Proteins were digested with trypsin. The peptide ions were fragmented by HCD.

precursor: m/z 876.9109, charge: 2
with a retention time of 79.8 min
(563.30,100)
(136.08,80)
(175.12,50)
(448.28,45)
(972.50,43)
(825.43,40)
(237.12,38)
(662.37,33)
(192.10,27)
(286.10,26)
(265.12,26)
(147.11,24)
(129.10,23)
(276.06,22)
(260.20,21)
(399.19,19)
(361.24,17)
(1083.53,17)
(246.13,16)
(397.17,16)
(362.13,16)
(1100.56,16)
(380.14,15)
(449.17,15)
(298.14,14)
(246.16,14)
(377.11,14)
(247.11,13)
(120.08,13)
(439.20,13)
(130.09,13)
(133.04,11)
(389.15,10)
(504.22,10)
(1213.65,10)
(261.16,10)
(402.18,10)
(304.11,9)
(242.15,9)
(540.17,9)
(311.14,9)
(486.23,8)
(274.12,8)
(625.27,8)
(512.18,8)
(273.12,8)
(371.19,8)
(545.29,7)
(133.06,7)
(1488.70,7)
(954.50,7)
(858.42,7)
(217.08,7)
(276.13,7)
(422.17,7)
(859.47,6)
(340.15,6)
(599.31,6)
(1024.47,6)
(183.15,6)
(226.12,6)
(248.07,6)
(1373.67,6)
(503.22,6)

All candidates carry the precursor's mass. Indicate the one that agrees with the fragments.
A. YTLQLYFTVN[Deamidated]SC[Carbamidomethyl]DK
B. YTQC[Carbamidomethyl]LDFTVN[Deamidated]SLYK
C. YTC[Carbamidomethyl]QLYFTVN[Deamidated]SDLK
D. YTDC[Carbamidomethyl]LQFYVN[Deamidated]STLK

D, namely YTDC[Carbamidomethyl]LQFYVN[Deamidated]STLK.

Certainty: near certain
Marked peaks:
120.08: imm(F)
129.10: y1-H2O
130.09: y1-NH3
133.04: imm(C(cam))
136.08: imm(Y)
147.11: y1
217.08: internal TD
237.12: a2
242.15: internal LQ
246.13: internal C[Carbamidomethyl]L-CO
247.11: b2-H2O
248.07: internal DC[Carbamidomethyl]-CO
260.20: y2
265.12: b2
274.12: internal C[Carbamidomethyl]L
276.06: internal DC[Carbamidomethyl]
276.13: internal QF
286.10: internal N[Deamidated]ST-H2O
304.11: internal N[Deamidated]ST
311.14: internal FY
361.24: y3
362.13: b3-H2O
377.11: internal TDC[Carbamidomethyl]
380.14: b3
389.15: internal DC[Carbamidomethyl]L
402.18: internal C[Carbamidomethyl]LQ
439.20: internal QFY
448.28: y4
512.18: a4
540.17: b4
545.29: y5-H2O
563.30: y5
662.37: y6
825.43: y7
954.50: y8-H2O
972.50: y8
1083.53: y9-NH3
1100.56: y9
1213.65: y10
1373.67: y11
1488.70: y12